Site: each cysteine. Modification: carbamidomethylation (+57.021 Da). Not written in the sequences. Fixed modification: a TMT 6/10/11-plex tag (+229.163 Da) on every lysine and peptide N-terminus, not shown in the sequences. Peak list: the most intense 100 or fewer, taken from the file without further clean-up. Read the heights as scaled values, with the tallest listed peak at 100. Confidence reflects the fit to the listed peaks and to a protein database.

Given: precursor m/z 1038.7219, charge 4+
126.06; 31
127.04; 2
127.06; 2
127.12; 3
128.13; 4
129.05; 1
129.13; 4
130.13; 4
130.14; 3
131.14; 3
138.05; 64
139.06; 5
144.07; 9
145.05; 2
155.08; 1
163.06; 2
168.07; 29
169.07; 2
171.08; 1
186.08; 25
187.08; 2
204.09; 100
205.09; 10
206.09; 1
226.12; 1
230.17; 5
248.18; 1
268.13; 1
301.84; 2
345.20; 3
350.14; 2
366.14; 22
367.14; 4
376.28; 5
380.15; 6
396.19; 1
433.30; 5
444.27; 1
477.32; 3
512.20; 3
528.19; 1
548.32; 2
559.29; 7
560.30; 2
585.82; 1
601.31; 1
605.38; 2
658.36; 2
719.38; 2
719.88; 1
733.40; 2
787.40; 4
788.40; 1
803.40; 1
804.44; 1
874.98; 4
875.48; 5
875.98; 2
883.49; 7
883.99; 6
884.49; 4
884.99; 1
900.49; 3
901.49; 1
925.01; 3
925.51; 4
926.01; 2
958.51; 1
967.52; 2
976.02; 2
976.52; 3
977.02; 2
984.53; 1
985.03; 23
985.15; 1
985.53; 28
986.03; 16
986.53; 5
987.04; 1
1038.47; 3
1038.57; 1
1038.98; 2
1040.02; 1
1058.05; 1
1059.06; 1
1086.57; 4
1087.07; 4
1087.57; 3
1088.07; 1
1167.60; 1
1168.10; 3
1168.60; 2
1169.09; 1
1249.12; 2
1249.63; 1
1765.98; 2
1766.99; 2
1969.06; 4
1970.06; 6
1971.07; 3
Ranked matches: {"DVDVELFNQTK plus an N-glycan near 2385 Da; its composition is open, taking the precursor as the M+1 isotope peak": "probable, 90%"}
Precursor neutral mass: 4150.858 Da
Marked peaks: 376.28 y1, 477.32 y2, 605.38 y3, 345.20 b1, 444.27 b2, 559.29 b3, 658.36 b4, 787.40 b5, 900.49 b6, 138.05 oxonium HexNAc fragment, 144.07 oxonium HexNAc fragment, 168.07 oxonium HexNAc-2H2O, 186.08 oxonium HexNAc-H2O, 204.09 oxonium HexNAc, 366.14 oxonium HexHexNAc, 512.20 oxonium HexHexNAcFuc, 528.19 oxonium Hex2HexNAc, 883.49 Y0 2+, 985.03 Y1 2+, 1058.05 Y1+Fuc 2+, 1086.57 Y2 2+, 1167.60 Y3 2+, 1765.98 Y0, 1969.06 Y1, 230.17 whole tag, 127.12 reporter ion, 128.13 reporter ion, 129.13 reporter ion, 130.13 reporter ion, 130.14 reporter ion, 131.14 reporter ion, 139.06 oxonium HexNAc fragment isotope, 169.07 oxonium HexNAc-2H2O isotope, 187.08 oxonium HexNAc-H2O isotope, 205.09 oxonium HexNAc isotope, 206.09 oxonium HexNAc 2nd isotope, 367.14 oxonium HexHexNAc isotope, 560.30 b3 isotope, 788.40 b5 isotope, 883.99 Y0 2+ isotope, 884.49 Y0 2+ 2nd isotope, 884.99 Y0 2+ 3rd isotope, 901.49 b6 isotope, 985.53 Y1 2+ isotope, 986.03 Y1 2+ 2nd isotope, 986.53 Y1 2+ 3rd isotope, 1087.07 Y2 2+ isotope, 1087.57 Y2 2+ 2nd isotope, 1088.07 Y2 2+ 3rd isotope, 1168.10 Y3 2+ isotope, 1168.60 Y3 2+ 2nd isotope, 1169.09 Y3 2+ 3rd isotope, 1766.99 Y0 isotope, 1970.06 Y1 isotope, 1971.07 Y1 2nd isotope

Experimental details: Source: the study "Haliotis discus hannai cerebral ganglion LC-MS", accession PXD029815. Source organism: Haliotis discus hannai. The sample: run type: fraction series; material: cerebral ganglion; time of day: 00:00 (group D) and 12:00 (group L) mixed in TMT set. The digest was prepared with trypsin. Peptides were fragmented with HCD and the spectra were recorded on LTQ FT.